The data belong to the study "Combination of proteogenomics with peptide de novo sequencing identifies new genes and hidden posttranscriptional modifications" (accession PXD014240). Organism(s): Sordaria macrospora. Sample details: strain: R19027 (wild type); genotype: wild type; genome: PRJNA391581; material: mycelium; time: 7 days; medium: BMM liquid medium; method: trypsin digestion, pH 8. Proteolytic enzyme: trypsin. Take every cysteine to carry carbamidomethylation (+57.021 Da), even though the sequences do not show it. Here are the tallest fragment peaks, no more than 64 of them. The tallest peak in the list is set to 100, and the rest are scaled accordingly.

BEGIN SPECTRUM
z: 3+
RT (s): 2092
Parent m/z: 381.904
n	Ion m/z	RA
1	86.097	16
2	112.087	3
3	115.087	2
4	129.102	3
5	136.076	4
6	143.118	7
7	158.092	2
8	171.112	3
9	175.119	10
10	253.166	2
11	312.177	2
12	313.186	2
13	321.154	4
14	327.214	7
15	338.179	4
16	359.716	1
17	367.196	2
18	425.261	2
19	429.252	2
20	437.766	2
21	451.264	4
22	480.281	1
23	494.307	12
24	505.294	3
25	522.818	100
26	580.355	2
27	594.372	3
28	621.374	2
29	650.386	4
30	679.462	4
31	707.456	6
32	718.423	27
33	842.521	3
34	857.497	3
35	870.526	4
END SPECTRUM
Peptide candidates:
1. VGIRPGLIYR (0.99)
Monoisotopic mass: 1142.6924 Da
Backbone bonds with an ion: 9 of 9
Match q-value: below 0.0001
Source protein: Tyrosine specific protein phosphatases domain-containing protein (SMACR_02700, A0A8S9A808)
Species: Sordaria macrospora
Peaks accounted for: immonium L/I 86.097; immonium R-NH3 112.087; a2 129.102; immonium Y 136.076; int. GI-CO 143.118; y1-NH3 158.092; int. GI 171.112; y1 175.119; b5-H2O(2+) 253.166; y2-NH3 321.154; int. GIR 327.214; y2 338.179; y6(2+) 359.716; y7-NH3(2+) 429.252; y7(2+) 437.766; y3 451.264; y8(2+) 494.307; y9(2+) 522.818; b6 580.355; y5 621.374; y6 718.423; y7-NH3 857.497